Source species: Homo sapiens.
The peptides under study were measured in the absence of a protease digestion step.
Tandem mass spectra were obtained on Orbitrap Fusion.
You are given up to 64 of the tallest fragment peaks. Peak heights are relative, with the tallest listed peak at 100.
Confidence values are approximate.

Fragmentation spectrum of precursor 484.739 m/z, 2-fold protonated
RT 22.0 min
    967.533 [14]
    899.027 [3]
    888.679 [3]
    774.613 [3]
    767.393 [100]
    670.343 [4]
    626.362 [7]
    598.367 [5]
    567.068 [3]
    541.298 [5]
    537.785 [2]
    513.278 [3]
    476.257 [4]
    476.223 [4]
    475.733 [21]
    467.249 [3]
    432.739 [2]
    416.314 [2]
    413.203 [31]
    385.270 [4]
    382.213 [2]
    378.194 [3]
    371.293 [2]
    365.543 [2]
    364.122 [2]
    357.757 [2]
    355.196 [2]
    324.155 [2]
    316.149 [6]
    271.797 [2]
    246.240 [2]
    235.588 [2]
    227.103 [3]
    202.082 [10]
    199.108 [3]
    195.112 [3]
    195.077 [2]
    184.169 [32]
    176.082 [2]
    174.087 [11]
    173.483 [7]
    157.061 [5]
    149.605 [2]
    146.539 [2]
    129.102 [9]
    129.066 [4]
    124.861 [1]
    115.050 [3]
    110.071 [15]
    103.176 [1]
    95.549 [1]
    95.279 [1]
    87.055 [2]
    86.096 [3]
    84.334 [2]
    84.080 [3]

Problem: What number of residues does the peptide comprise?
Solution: Residues: 9.

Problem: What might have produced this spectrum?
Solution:
  NSPEKPPEA | almost certain

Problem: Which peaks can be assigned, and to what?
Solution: imm(K-NH3) = 84.080, a1 = 87.055, a2 = 174.087, internal PP = 195.112, internal PE-CO = 199.108, b2 = 202.082, internal PE = 227.103, y3 = 316.149, internal PPE = 324.155, internal PEK = 355.196, y4 = 413.203, parent-H2O++ = 475.733, parent-NH3++ = 476.223, y5 = 541.298, y6 = 670.343, y7 = 767.393

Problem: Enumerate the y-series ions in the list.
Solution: y3, y4, y5, y6 and y7.